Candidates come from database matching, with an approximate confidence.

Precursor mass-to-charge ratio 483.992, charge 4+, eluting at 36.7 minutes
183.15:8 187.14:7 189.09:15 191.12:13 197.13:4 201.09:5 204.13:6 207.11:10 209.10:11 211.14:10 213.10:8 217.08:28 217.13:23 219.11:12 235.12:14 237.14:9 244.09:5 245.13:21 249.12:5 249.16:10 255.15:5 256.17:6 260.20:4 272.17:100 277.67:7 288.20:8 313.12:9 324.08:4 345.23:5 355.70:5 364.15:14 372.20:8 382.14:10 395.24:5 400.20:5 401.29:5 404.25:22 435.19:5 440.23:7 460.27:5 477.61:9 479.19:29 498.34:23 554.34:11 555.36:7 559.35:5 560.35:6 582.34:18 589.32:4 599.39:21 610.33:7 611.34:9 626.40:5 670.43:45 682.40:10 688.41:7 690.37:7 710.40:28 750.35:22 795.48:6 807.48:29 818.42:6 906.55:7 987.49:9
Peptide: SEFAENDAYVHATPLIR, 0.99
Formula: C86H129N23O28; Calculated monoisotopic mass: 1931.9377 Da; Explained intensity: 29%; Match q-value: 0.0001
Ion assignments:
288.20	y2+ +IR
401.29	y3+ +L
498.34	y4+ +P
599.39	y5+ +T
670.43	y6+ +A
807.48	y7+ +H
404.25	y7++
906.55	y8+ +V
217.08	b2+ +SE
364.15	b3+ +F
435.19	b4+ +A
395.24	y7-H2O++
189.09	a2+
400.20	int. YVH

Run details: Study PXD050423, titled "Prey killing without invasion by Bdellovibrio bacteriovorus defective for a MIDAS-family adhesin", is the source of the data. Sample details: organism: Escherichia coli prey with Bdellovibrio bacteriovorus predator; strain: B. bacteriovorus HD100 Δbd0875 on E. coli S17-1; material: empty bdelloplasts enriched by Percoll gradient; genotype: predator deletion of bd0875 (MIDAS adhesin). Proteolysis: trypsin. The instrument in this experiment was Q Exactive; ions were fragmented by HCD.